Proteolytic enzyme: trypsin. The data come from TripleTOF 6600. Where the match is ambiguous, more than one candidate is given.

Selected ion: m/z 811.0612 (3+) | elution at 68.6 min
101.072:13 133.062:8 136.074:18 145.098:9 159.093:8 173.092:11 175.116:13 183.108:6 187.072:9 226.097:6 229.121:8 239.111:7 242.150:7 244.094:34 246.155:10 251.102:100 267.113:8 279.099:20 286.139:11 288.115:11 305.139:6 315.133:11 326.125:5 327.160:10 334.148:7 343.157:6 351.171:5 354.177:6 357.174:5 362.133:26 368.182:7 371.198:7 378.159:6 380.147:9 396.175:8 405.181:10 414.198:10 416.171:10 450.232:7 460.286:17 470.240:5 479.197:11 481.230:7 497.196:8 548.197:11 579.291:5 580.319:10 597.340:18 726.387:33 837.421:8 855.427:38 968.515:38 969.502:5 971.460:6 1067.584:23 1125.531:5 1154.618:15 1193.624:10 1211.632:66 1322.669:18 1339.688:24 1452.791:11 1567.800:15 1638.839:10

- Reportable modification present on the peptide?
  Negative.

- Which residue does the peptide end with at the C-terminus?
  R, arginine.

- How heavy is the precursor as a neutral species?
  Neutral mass = 3 × (m/z − 1.00728) = 2430.162 Da.

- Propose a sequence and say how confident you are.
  {"DYTADQVADLQGSVIEEHTLAR": "firm"}

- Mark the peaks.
  101.072: immonium Q; 136.074: immonium Y; 145.098: internal-TA-CO; 173.092: internal-TA; 175.116: y1; 187.072: internal-AD; 239.111: internal-HT; 242.150: internal-LQ; 244.094: internal-DQ; 246.155: y2; 251.102: a2; 279.099: b2; 286.139: internal-VAD; 357.174: internal-DLQ; 362.133: b3-H2O; 380.147: b3; 414.198: internal-ADQV; 460.286: y4; 497.196: internal-EEHT; 548.197: b5-H2O; 580.319: y5-NH3; 597.340: y5; 726.387: y6; 837.421: y7-H2O; 855.427: y7; 968.515: y8; 1067.584: y9; 1154.618: y10; 1193.624: y11-H2O; 1211.632: y11; 1322.669: y12-NH3; 1339.688: y12; 1452.791: y13; 1567.800: y14; 1638.839: y15

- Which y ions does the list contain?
  y1, y2, y4, y5, y6, y7, y8, y9, y10, y11, y12, y13, y14 and y15.

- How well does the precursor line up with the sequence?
  With a calculated m/z of 811.0627, the error comes to -1.9 ppm.